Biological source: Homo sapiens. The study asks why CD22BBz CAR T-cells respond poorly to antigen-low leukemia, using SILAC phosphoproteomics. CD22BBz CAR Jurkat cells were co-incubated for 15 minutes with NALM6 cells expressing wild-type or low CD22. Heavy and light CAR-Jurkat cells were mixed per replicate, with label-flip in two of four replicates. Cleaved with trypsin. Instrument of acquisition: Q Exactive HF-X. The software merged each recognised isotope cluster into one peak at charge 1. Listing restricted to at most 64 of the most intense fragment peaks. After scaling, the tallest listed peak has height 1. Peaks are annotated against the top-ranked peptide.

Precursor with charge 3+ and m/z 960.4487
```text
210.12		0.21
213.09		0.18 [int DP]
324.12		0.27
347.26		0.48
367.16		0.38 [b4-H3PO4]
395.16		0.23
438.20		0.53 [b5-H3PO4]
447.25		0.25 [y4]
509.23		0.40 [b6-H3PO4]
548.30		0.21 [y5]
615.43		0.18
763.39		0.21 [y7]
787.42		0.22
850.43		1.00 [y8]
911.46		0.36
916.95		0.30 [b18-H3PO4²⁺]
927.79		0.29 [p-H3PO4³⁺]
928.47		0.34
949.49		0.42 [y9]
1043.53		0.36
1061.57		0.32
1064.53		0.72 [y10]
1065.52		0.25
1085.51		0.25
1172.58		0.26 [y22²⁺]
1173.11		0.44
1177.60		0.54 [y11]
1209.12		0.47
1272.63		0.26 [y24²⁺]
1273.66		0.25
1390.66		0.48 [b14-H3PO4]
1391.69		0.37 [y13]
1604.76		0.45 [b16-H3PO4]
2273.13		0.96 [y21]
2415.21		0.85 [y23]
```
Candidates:
1. AS(+79.97)PEAASTPRDPIDVDLDVSNTTTAQK (confidence 99%)
Modifications: phosphorylation on S2
Intensity explained: 66%
Cleavages seen: 12 of 26
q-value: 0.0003
Protein match: Isoform PML-11 of Protein PML (PML, P29590-11)
Order not fixed by the main ion series: A1-P3, S7-D14, V15-D16, N21-T22, T24-K27